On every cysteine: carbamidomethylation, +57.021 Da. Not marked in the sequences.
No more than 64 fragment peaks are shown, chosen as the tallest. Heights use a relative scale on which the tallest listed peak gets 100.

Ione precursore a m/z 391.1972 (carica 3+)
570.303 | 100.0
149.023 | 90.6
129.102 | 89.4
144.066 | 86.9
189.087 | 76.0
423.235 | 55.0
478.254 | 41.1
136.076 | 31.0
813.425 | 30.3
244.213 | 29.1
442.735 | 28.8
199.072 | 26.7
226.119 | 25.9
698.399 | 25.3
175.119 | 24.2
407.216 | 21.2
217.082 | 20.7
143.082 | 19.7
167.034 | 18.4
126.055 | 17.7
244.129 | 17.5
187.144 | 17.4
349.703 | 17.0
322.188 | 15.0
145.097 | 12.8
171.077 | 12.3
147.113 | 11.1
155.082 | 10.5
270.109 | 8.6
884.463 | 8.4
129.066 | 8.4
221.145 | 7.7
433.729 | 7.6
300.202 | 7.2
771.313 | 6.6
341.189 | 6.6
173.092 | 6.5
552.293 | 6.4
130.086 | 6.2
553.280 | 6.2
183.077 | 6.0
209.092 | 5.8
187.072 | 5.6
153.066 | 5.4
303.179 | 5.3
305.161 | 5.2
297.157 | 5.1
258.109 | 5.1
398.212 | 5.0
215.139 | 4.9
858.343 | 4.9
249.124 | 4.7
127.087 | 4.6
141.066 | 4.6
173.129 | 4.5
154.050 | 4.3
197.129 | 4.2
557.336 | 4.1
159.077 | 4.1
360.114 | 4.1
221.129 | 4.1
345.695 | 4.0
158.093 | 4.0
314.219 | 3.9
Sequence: DTAADKFTFR (99%)
Elemental formula: C52H78N14O17
Monoisotopic mass: 1170.5669 Da
Mass error: +2.4 ppm
Explained intensity: 54%
Bonds covered: 8 of 9
Taxon: Entamoeba histolytica
Order taken from the database: D1-T2
Matched peaks: 143.082 AA internal, 145.097 TA-CO internal, 155.082 TA-H2O internal, 158.093 y1-NH3, 159.077 AD-CO internal, 173.092 TA internal, 175.119 y1, 187.072 AD internal, 189.087 a2, 199.072 b2-H2O, 217.082 b2, 221.129 FT-CO internal, 244.129 DK internal, 249.124 FT internal, 258.109 AAD internal, 270.109 b3-H2O, 305.161 y2-NH3, 322.188 y2, 341.189 y5-NH3++, 349.703 y5++, 398.212 y6-H2O++, 407.216 y6++, 423.235 y3, 433.729 y7-H2O++, 442.735 y7++, 478.254 y8++, 552.293 y4-H2O, 553.280 y4-NH3, 570.303 y4, 698.399 y5, 813.425 y6, 884.463 y7

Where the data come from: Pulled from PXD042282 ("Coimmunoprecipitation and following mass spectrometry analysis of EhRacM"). The biological source of the sample is Entamoeba histolytica HM-1:IMSS. Recorded for this sample: strain: HM-1:IMSS; material: trophozoites; genotype: HA-EhRacM overexpression; treatment: DSP crosslinking; medium: BIS medium; extract: anti-HA co-immunoprecipitation eluate. Enzyme used for proteolysis: trypsin. Mass spectrometer used: Orbitrap Fusion Lumos.